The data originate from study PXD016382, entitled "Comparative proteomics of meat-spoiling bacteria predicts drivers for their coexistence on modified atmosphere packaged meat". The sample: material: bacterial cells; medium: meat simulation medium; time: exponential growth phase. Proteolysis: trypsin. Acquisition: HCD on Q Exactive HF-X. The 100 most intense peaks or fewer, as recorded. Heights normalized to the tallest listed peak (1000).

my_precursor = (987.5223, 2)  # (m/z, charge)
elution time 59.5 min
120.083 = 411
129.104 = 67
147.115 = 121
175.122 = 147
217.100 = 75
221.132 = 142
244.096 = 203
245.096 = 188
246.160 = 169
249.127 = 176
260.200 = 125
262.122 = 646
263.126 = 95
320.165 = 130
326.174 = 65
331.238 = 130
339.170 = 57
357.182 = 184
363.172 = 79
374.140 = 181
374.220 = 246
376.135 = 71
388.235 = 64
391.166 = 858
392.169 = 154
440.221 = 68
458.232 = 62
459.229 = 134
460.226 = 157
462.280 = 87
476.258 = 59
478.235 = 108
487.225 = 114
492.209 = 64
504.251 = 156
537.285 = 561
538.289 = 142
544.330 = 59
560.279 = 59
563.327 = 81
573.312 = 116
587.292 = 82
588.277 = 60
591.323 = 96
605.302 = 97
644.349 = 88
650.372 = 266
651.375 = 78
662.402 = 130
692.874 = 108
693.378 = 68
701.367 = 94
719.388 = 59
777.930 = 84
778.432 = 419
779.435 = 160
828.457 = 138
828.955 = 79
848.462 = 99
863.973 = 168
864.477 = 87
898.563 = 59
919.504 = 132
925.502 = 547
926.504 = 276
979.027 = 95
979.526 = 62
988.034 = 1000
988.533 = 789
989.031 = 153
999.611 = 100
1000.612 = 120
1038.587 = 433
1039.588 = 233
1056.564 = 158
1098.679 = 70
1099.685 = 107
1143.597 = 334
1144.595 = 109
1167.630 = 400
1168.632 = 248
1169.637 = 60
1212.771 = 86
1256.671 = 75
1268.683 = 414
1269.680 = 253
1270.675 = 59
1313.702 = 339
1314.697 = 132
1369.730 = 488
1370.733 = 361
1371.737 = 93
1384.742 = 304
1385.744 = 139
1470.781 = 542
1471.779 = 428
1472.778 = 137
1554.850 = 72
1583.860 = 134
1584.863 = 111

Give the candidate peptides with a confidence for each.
{"FNELTTTELFQIYQAR": "high"}

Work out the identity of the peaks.
120.083 = imm F, 175.122 = y1, 244.096 = internal NE, 245.096 = b2-NH3, 246.160 = y2, 262.122 = b2, 263.126 = b2 13C, 339.170 = internal NEL-H2O, 357.182 = internal NEL, 363.172 = a3, 374.140 = b3-NH3, 374.220 = y3, 391.166 = b3, 392.169 = b3 13C, 458.232 = internal NELT, 476.258 = a4, 487.225 = b4-NH3, 504.251 = b4, 537.285 = y4, 538.289 = y4 13C, 587.292 = b5-H2O, 588.277 = b5-NH3, 605.302 = b5, 650.372 = y5, 651.375 = y5 13C, 778.432 = y6, 779.435 = y6 13C, 925.502 = y7, 926.504 = y7 13C, 1038.587 = y8, 1039.588 = y8 13C, 1167.630 = y9, 1168.632 = y9 13C, 1169.637 = y9 13C2, 1268.683 = y10, 1269.680 = y10 13C, 1270.675 = y10 13C2, 1369.730 = y11, 1370.733 = y11 13C, 1371.737 = y11 13C2, 1470.781 = y12, 1471.779 = y12 13C, 1472.778 = y12 13C2, 1583.860 = y13, 1584.863 = y13 13C
Likely also present: TFATGIAGISHAADSLMAIK (2+), giving 147.115 = y1, 249.127 = b2, 260.200 = y2, 320.165 = b3, 331.238 = y3, 462.280 = y4, 478.235 = b5, 591.323 = b6, 662.402 = y6, 719.388 = b8, 848.462 = y8, 919.504 = b10, 1056.564 = b11, 1143.597 = y11, 1313.702 = y13, 1384.742 = y14, 1554.850 = y16